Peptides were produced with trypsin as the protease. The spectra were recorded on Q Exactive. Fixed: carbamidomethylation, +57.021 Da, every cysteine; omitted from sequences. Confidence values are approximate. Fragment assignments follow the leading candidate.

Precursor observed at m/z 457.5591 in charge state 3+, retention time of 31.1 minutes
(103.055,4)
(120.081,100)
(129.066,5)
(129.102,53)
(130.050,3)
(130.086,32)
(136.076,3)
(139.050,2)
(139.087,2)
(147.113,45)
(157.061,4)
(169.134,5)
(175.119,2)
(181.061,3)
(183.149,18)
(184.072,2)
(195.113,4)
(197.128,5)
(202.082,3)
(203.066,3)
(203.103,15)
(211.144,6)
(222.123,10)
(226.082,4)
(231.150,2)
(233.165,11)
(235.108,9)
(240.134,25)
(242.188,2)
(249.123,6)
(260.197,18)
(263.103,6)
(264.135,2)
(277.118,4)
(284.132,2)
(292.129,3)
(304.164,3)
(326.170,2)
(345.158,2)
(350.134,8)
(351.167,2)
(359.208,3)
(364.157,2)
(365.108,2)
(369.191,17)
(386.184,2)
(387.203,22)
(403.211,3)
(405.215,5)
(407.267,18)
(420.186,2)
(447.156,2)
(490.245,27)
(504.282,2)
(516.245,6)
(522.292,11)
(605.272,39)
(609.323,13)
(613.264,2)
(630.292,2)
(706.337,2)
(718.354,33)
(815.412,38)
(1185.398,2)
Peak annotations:
y1 +K 147.113
y2 +I 260.197
y3 +F 407.267
y4 +D 522.292
y5 +S 609.323
b3 +EKF 405.215
y1-H2O 129.102
y1-NH3 130.086
y2-H2O 242.188
y4-H2O 504.282
y6-NH3 706.337
b2-H2O 240.134
b3-H2O 387.203
b4-H2O 516.245
b5-H2O 630.292
int NS-H2O 184.072
int NS 202.082
int SD 203.066
int DF-CO 235.108
int FE-CO 249.123
int DF 263.103
int FE 277.118
int SDF 350.134
Imm-F 120.081
Interpretation: EKFENNSDFIK (prob. 99%)
Mods: none | Molecular formula: C61H91N15O21 | Monoisotopic mass: 1369.6514 Da | Mass error: +3.0 ppm | Share of listed intensity explained: 57% | Bonds covered: 6 of 10 | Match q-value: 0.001 | Protein: Oligopeptide ABC transporter substrate-bindingprotein (TPE_2092, S6A4N0) | Residues: 273-283
Further peaks fit a co-eluting peptide: VPLDSPMR, charge 2, m/z 457.74; its peaks: y1 175.119, b2 197.128, y3 403.211, y4 490.245, y5 605.272, y6 718.354, y7 815.412